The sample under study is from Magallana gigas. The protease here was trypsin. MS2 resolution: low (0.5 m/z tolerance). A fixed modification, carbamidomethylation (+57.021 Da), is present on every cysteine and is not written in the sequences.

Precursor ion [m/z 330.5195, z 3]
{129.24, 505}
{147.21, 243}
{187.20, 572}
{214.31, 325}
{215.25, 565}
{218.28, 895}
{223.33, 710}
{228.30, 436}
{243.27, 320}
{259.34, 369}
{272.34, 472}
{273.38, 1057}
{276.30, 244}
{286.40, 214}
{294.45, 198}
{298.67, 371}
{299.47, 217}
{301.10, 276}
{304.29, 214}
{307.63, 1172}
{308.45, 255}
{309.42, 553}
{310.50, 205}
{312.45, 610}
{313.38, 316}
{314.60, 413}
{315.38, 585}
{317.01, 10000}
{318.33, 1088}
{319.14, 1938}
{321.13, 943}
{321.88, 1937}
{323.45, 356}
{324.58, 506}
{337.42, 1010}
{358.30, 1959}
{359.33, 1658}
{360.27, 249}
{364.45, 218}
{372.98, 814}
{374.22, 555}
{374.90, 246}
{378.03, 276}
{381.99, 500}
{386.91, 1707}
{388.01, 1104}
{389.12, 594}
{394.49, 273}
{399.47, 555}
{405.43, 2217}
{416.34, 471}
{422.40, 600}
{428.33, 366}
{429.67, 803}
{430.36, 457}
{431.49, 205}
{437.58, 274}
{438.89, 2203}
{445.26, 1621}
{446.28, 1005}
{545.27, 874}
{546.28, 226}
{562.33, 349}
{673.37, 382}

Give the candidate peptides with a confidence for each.
- KVMGEQVAK 0.99

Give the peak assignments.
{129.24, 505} n/a
{147.21, 243} y1
{187.20, 572} n/a
{214.31, 325} n/a
{215.25, 565} n/a
{218.28, 895} y2
{223.33, 710} n/a
{228.30, 436} b2
{243.27, 320} n/a
{259.34, 369} n/a
{272.34, 472} n/a
{273.38, 1057} b5++
{276.30, 244} n/a
{286.40, 214} n/a
{294.45, 198} n/a
{298.67, 371} n/a
{299.47, 217} n/a
{301.10, 276} n/a
{304.29, 214} n/a
{307.63, 1172} n/a
{308.45, 255} n/a
{309.42, 553} n/a
{310.50, 205} n/a
{312.45, 610} n/a
{313.38, 316} n/a
{314.60, 413} n/a
{315.38, 585} n/a
{317.01, 10000} y3
{318.33, 1088} n/a
{319.14, 1938} n/a
{321.13, 943} n/a
{321.88, 1937} n/a
{323.45, 356} n/a
{324.58, 506} n/a
{337.42, 1010} b6++
{358.30, 1959} n/a
{359.33, 1658} n/a
{360.27, 249} n/a
{364.45, 218} n/a
{372.98, 814} n/a
{374.22, 555} n/a
{374.90, 246} n/a
{378.03, 276} n/a
{381.99, 500} n/a
{386.91, 1707} b7++
{388.01, 1104} n/a
{389.12, 594} n/a
{394.49, 273} n/a
{399.47, 555} n/a
{405.43, 2217} n/a
{416.34, 471} b4
{422.40, 600} n/a
{428.33, 366} n/a
{429.67, 803} n/a
{430.36, 457} n/a
{431.49, 205} n/a
{437.58, 274} n/a
{438.89, 2203} n/a
{445.26, 1621} y4
{446.28, 1005} n/a
{545.27, 874} b5
{546.28, 226} b5 13C
{562.33, 349} n/a
{673.37, 382} b6

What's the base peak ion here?
Peak at m/z 317.01, assigned y3: the last 3 residues (VAK), charge 1+.

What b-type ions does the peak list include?
b2, b4, b5, b6 and b7.

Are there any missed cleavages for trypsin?
Uncut after K1; total 1.

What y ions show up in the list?
y1, y2, y3 and y4.